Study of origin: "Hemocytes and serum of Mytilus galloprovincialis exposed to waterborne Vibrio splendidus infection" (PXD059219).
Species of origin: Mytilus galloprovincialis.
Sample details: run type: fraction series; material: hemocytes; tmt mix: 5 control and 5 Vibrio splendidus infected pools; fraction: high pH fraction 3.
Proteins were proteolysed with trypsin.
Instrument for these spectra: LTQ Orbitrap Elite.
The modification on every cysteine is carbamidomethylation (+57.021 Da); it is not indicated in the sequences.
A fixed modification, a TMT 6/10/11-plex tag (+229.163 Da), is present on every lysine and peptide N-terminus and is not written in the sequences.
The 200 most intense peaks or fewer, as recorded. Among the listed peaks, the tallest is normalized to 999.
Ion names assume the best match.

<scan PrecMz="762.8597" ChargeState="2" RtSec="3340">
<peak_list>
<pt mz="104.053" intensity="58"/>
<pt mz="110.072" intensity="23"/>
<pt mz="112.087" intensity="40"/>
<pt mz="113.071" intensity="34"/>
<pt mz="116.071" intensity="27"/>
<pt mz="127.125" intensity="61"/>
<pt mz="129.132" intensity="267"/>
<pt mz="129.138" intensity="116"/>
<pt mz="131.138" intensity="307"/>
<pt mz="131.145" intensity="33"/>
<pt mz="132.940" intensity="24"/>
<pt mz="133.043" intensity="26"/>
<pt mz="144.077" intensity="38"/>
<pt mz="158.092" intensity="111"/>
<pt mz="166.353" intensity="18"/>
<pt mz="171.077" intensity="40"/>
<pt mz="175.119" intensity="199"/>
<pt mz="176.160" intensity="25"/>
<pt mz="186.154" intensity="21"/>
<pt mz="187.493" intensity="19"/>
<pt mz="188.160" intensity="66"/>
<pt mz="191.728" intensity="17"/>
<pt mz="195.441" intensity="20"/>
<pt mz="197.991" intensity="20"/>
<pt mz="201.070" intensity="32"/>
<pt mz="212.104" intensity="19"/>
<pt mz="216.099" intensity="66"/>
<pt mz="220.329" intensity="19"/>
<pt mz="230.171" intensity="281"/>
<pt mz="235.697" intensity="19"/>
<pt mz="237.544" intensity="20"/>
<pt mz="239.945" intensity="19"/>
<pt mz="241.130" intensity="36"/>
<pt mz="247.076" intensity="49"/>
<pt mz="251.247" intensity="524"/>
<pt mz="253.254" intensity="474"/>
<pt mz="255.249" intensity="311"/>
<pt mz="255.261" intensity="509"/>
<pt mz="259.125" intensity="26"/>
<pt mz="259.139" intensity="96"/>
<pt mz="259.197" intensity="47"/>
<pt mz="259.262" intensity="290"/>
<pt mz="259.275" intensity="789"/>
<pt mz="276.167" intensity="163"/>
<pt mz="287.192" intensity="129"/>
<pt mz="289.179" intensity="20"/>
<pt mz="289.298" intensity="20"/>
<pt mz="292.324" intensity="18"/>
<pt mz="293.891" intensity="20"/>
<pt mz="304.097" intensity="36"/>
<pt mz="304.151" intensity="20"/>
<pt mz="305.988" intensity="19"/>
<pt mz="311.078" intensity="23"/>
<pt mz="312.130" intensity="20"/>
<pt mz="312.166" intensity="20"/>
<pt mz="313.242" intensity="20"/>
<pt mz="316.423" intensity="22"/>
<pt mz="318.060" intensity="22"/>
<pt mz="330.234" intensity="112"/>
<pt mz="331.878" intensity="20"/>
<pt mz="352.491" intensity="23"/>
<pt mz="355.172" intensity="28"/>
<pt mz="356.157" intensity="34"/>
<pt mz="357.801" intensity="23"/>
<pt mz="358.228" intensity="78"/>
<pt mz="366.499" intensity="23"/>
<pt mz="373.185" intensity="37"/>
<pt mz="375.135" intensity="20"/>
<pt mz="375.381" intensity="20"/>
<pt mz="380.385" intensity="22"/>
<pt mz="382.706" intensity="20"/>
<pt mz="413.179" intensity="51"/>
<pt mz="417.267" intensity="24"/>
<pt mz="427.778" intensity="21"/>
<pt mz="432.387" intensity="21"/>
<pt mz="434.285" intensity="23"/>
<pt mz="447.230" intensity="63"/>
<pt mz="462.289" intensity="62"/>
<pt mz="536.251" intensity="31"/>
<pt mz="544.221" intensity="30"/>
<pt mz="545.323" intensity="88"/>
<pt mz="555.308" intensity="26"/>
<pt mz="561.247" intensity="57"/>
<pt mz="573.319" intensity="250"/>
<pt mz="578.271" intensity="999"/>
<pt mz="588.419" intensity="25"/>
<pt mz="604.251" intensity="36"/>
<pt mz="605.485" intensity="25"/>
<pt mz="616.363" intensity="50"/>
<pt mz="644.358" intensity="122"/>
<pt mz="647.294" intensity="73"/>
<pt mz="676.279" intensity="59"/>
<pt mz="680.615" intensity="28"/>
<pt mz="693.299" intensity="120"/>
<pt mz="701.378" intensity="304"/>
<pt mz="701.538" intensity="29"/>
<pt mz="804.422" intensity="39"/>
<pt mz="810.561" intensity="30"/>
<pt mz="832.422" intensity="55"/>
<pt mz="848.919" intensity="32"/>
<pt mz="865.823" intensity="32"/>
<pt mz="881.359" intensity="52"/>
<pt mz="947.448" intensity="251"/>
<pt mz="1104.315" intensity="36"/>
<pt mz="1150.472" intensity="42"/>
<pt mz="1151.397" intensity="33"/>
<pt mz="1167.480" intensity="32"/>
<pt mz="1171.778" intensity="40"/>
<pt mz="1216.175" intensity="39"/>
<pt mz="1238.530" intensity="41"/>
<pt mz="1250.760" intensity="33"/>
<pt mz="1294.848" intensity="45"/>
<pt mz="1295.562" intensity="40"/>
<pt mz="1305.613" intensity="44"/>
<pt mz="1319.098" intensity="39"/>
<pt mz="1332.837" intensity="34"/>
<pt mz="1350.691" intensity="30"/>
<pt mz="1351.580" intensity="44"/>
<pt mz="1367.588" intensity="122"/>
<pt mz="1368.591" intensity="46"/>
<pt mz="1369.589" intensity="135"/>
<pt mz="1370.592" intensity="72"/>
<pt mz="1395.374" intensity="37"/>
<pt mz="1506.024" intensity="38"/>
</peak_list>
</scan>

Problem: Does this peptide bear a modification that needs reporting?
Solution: Yes. Mods: deamidation on N8.

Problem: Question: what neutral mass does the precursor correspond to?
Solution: A neutral mass of 1523.705 Da follows from (m/z − 1.00728) × 2.

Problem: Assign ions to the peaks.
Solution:
y1 +R	175.119
y2 +T	276.167
y4 +GN	447.230
y5 +M	578.271
y6 +N[Deamidated]	693.299
y8 +GM	881.359
y11 +SQA	1167.480
y12 +A	1238.530
b1 +G	287.192
b2 +A	358.228
b4 +SQ	573.319
b5 +A	644.358
b6 +G	701.378
b7 +M	832.422
b8 +N[Deamidated]	947.448
y1-NH3	158.092
y2-NH3	259.139
y3-NH3	373.185
y5-NH3	561.247
y6-NH3	676.279
y11-NH3	1150.472
b4-H2O	555.308
a1	259.197
a2	330.234
a3	417.267
a4	545.323
a5	616.363
a7	804.422
int. GMN[Deamidated]	304.097
int. AGMN[Deamidated]	375.135
Imm-M	104.053
Imm-R-NH3	112.087
tag ion	230.171
reporter	127.125
reporter	129.132
reporter	129.138
reporter	131.138
reporter	131.145

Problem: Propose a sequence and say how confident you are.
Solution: GASQAGMN[Deamidated]MGNTR
Certainty: 0.99

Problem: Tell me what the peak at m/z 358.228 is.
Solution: mz=358.228; ion=b2; description=the first 2 residues (GA), charge 1+

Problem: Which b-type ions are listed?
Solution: b1, b2, b4, b5, b6, b7 and b8.